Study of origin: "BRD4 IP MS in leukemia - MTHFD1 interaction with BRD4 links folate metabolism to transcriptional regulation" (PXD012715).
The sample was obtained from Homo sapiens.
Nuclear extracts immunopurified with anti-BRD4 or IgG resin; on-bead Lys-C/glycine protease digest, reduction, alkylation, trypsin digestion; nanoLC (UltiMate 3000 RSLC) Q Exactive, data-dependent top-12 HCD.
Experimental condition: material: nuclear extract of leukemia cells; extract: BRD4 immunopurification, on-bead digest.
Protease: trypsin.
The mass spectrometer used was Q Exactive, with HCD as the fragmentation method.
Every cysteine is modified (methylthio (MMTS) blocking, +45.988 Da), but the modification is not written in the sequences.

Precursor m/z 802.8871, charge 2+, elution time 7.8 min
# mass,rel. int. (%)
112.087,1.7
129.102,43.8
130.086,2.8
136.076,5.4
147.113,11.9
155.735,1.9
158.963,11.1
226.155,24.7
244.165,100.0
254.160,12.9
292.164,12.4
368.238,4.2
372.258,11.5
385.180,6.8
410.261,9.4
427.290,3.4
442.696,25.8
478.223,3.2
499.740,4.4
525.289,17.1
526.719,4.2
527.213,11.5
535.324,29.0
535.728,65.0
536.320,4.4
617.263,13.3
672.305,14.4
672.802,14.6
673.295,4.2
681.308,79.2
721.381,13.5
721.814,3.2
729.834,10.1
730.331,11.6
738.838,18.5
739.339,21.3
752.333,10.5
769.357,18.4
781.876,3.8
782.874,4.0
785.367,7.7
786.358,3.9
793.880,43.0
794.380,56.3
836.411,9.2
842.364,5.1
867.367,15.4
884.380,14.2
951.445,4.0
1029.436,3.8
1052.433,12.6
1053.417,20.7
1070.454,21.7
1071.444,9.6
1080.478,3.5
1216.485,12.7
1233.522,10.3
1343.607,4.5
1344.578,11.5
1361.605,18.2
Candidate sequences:
#1 RPRDEDDADYKPK | 99%
Mods: none; Precursor error: +0.4 ppm; Matched intensity: 88%; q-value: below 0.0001; Protein: DNA topoisomerase 1 (TOP1, P11387); Observed mass: 1603.760 Da; Order not fixed by the main ion series: R1-P2
Annotated peaks: 244.165: y2; 681.308: b11^2+; 535.728: b9^2+; 794.380: parent-NH3^2+; 129.102: y1-H2O; 793.880: parent-H2O^2+; 535.324: y4; 442.696: b7^2+; 226.155: y2-H2O; 1070.454: b9; 1053.417: b9-NH3; 769.357: b6; 1361.605: b11; 525.289: b4; 867.367: b7-NH3; 672.802: b11-NH3^2+; 672.305: b11-H2O^2+; 884.380: b7; 721.381: y6; 617.263: b10^2+; 254.160: b2; 1216.485: b10-NH3; 1052.433: b9-H2O; 292.164: internal YK; 147.113: y1; 730.331: b12^2+ isotope; 372.258: y3; 1344.578: b11-NH3; 527.213: b9-NH3^2+; 752.333: b6-NH3; 1233.522: b10; 729.834: b12^2+; 410.261: b3; 836.411: y7; 385.180: b6^2+; 136.076: immonium Y; 1343.607: b11-H2O; 526.719: b9-H2O^2+; 951.445: y8; 1080.478: y9; 478.223: b8^2+; 130.086: y1-NH3; 112.087: immonium R-NH3